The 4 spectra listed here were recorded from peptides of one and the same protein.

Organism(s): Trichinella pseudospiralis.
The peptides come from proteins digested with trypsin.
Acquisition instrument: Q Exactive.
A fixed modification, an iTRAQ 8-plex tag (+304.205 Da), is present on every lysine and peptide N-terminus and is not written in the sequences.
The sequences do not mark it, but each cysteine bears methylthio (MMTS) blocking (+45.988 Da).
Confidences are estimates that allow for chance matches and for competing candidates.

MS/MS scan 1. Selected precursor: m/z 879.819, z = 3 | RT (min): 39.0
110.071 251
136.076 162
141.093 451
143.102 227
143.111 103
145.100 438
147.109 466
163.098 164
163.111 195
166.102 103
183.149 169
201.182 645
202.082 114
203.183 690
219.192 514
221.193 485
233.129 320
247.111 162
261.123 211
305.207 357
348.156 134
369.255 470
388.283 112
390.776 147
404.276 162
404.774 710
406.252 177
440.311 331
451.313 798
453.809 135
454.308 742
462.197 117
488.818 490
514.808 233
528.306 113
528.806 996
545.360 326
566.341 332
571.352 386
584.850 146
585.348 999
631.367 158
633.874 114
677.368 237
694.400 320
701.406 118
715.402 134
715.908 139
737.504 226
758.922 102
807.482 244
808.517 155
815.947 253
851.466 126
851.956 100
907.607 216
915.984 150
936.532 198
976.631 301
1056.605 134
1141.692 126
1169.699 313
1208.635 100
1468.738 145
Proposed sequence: KAVCLPYSNAELQDK (confidence 0.99)
Fragment ions: 136.076 [Imm-Y], 202.082 [SN internal], 261.123 [PY internal], 305.207 [intact tag], 369.255 [b1^2], 404.774 [b2^2], 451.313 [y1], 454.308 [b3^2], 462.197 [PYSN internal], 528.806 [b4^2], 566.341 [y2], 585.348 [b5^2], 633.874 [b6^2], 677.368 [y3-17], 694.400 [y3], 715.402 [b7^2], 715.908 [b7^2 13C], 737.504 [b1], 758.922 [b8^2], 807.482 [y4], 815.947 [b9^2], 851.466 [b10^2], 907.607 [b3], 915.984 [b11^2], 936.532 [y5], 1056.605 [b4], 1141.692 [a5], 1169.699 [b5], 1208.635 [y8], 1468.738 [y10]

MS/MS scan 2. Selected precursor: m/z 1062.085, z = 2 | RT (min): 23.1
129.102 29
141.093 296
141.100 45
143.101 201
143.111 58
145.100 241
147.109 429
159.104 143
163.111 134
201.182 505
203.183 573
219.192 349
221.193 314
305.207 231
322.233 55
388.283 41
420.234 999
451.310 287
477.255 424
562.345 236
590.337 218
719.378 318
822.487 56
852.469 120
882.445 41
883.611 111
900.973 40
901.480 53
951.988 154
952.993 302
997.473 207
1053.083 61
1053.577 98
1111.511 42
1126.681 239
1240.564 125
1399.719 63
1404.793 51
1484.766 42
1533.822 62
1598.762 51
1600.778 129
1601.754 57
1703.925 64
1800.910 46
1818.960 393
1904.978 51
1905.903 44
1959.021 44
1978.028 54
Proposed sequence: DGIEYDNEKK (confidence 0.99)
Fragment ions: 305.207 [intact tag], 420.234 [b1], 451.310 [y1], 477.255 [b2], 562.345 [a3], 590.337 [b3], 719.378 [b4], 852.469 [y9^2], 882.445 [b5], 883.611 [y2], 997.473 [b6], 1053.083 [precursor-18^2], 1053.577 [precursor-17^2], 1111.511 [b7], 1126.681 [y4], 1240.564 [b8], 1404.793 [y6], 1533.822 [y7], 1703.925 [y9]

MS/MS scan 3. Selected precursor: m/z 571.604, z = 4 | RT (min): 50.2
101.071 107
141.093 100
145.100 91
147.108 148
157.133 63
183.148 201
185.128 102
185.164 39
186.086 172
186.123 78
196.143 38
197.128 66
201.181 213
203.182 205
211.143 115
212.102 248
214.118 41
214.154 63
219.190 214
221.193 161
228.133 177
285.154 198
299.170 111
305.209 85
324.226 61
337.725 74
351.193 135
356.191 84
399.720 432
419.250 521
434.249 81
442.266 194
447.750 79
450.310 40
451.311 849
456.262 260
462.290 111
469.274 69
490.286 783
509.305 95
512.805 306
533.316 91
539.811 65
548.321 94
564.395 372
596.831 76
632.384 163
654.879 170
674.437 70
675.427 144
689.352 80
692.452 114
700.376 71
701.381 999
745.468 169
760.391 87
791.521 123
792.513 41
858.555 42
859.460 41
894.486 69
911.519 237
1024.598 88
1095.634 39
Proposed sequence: NAPNPLLANVAIVQIK (confidence 0.99)
Fragment ions: 101.071 [Imm-Q], 157.133 [LA-28 internal], 183.148 [PL-28 internal], 185.128 [LA internal], 186.086 [AN internal], 186.123 [NV-28 internal], 211.143 [PL internal], 212.102 [PN internal], 214.118 [NV internal], 228.133 [VQ internal], 285.154 [ANV internal], 299.170 [LAN internal], 305.209 [intact tag], 324.226 [PLL internal], 356.191 [ANVA internal], 419.250 [b1], 451.311 [y1], 462.290 [a2], 490.286 [b2], 509.305 [PLLAN internal], 564.395 [y2], 675.427 [y3-17], 692.452 [y3], 701.381 [b4], 791.521 [y4], 894.486 [b6-17], 911.519 [b6], 1024.598 [b7], 1095.634 [b8]

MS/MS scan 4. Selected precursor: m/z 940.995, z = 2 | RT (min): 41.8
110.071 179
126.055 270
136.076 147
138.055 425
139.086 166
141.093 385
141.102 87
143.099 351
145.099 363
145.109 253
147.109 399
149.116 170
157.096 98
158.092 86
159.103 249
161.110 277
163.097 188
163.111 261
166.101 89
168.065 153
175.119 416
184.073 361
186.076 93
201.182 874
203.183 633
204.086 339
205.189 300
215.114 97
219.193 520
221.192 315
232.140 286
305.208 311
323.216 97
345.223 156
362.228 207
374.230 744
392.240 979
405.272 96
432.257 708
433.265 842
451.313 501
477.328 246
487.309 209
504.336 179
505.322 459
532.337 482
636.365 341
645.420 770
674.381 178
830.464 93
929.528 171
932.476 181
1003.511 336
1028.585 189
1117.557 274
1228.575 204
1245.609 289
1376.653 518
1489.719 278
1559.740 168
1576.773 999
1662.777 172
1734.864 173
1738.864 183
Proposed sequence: SIMQNSQNLESIGR (confidence 0.99)
Fragment ions: 158.092 [y1-17], 175.119 [y1], 215.114 [y2-17], 232.140 [y2], 305.208 [intact tag], 345.223 [y3], 392.240 [b1], 432.257 [y4], 477.328 [a2], 487.309 [b2-18], 505.322 [b2], 636.365 [b3], 674.381 [y6], 932.476 [precursor-17^2], 1003.511 [y9], 1117.557 [y10], 1228.575 [y11-17], 1245.609 [y11], 1376.653 [y12], 1489.719 [y13]

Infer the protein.
Tissue-type plasminogen activator (Plat, A0A0V1JRY1).

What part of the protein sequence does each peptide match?
NAPNPLLANVAIVQIK (184-199), DGIEYDNEKK (200-209), KAVCLPYSNAELQDK (209-223), SIMQNSQNLESIGR (355-368).

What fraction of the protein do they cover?
14% coverage, from 54 of 375 residues.